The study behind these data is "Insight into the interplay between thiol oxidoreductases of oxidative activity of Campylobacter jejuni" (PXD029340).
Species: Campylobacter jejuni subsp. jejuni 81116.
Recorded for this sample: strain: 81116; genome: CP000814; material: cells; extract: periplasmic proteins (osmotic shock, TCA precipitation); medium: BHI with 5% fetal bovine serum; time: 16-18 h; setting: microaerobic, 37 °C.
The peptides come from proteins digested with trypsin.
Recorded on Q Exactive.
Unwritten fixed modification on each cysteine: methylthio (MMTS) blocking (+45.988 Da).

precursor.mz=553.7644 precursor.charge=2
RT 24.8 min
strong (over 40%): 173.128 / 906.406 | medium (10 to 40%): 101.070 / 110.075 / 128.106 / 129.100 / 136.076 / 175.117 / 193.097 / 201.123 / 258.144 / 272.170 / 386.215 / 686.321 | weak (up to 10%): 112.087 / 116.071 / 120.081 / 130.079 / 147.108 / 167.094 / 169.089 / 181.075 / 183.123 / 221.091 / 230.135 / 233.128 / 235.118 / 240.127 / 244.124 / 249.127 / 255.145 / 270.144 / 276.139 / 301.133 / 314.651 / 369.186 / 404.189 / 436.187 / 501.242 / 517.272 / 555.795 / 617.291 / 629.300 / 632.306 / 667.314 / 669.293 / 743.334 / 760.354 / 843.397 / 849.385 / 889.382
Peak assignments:
175.12,y1
272.17,y2
386.22,y3
501.24,y4
629.30,y5
686.32,y6
849.39,y7
906.41,y8
201.12,b2
258.14,b3
255.15,y2-NH3
369.19,y3-NH3
669.29,y6-NH3
889.38,y8-NH3
173.13,a2
193.10,GY-CO internal
221.09,GY internal
101.07,Imm-Q
112.09,Imm-R-NH3
136.08,Imm-Y
Likeliest peptide: TVGYGQDNPR
Probability: 99%
Elemental formula: C46H71N15O17 | Calculated mass: 1105.5152 Da | Mass error: -0.9 ppm | Share of listed intensity explained: 73% | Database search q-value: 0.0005 | Observed mass: 1105.514 Da